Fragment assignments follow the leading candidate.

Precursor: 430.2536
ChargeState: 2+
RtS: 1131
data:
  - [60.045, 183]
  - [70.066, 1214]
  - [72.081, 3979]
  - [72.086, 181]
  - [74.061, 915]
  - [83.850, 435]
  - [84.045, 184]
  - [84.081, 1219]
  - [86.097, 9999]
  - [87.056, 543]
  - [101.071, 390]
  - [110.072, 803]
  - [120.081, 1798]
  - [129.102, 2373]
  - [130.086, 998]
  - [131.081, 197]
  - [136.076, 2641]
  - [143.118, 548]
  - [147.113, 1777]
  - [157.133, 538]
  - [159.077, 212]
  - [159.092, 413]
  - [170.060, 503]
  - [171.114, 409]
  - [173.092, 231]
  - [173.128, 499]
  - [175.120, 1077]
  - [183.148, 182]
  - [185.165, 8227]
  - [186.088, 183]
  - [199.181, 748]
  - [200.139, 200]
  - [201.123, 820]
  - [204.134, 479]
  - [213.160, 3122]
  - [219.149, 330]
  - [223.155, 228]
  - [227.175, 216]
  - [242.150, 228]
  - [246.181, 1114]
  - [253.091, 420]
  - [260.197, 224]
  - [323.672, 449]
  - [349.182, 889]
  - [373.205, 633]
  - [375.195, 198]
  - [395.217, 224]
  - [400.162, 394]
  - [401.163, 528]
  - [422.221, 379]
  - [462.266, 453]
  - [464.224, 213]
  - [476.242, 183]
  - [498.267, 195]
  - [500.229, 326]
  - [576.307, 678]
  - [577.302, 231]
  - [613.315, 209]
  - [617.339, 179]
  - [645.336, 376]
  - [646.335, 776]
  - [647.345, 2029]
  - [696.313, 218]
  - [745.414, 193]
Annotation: 175.120 is y1 +R; 349.182 is y3 +SS; 462.266 is y4 +I; 576.307 is y5 +N; 647.345 is y6 +A; 213.160 is b2 +VL; 185.165 is a2; 173.128 is int IS-CO; 186.088 is int AN; 201.123 is int IS; 60.045 is S immonium; 72.081 is V immonium; 86.097 is L/I immonium; 87.056 is N immonium
Proposed sequence: VLANISSR (0.95)
Modified residues: none; Chemical formula: C36H66N12O12; Theoretical neutral mass: 858.4923 Da; Cleavages seen: 5 of 7; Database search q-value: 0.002; Order taken from the database: V1-L2

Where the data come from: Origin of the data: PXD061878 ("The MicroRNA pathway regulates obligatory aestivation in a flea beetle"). In terms of species, the sample is from Psylliodes chrysocephalus. Sample details: material: whole body, adult females (pool of 4). Proteins were proteolysed with trypsin. Instrument used: Q Exactive. Fragmentation used: HCD.